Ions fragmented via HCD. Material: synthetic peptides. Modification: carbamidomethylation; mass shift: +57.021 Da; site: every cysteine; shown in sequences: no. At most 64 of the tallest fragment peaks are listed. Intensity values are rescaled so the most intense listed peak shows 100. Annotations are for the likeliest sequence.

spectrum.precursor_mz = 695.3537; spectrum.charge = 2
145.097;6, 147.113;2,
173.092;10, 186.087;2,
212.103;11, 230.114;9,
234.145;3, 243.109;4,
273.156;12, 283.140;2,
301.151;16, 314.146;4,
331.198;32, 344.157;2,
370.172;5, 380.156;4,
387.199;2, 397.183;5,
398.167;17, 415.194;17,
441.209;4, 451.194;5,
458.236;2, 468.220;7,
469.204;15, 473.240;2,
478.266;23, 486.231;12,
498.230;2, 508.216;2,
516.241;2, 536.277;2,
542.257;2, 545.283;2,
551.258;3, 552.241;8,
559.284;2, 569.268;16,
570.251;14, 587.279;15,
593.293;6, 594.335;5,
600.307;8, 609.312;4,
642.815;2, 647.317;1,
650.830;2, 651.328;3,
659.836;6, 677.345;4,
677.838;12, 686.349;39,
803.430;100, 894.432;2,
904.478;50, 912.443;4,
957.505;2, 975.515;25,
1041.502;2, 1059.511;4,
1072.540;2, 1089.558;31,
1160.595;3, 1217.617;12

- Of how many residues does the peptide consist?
  It contains 14 residues.

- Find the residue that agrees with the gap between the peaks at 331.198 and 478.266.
  Peak-to-peak difference 147.068; matches phenylalanine (F), residue mass 147.068.

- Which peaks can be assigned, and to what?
  147.113: y1
234.145: y2
331.198: y3
478.266: y4
593.293: y5
803.430: y7
904.478: y8
975.515: y9
1089.558: y10
545.283: y10^2+
1160.595: y11
1217.617: y12
609.312: y12^2+
659.836: y13^2+
173.092: b2
230.114: b3
301.151: b4
415.194: b5
486.231: b6
587.279: b7
912.443: b10
1059.511: b11
957.505: y9-H2O
1072.540: y10-NH3
536.277: y10-H2O^2+
600.307: y12-H2O^2+
650.830: y13-H2O^2+
651.328: y13-NH3^2+
212.103: b3-H2O
283.140: b4-H2O
397.183: b5-H2O
398.167: b5-NH3
468.220: b6-H2O
469.204: b6-NH3
569.268: b7-H2O
570.251: b7-NH3
894.432: b10-H2O
1041.502: b11-H2O
145.097: a2
273.156: a4
387.199: a5
458.236: a6
559.284: a7
686.349: parent-H2O^2+
186.087: AN internal
243.109: GAN internal
314.146: GANA internal
344.157: TGAN internal
473.240: PLDF internal

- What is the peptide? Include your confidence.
  ATGANATPLDFPSK
How sure: 99%
Competing matches: -

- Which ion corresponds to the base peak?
  The ion at m/z 803.430 is y7, corresponding to the last 7 residues (PLDFPSK), charge 1+.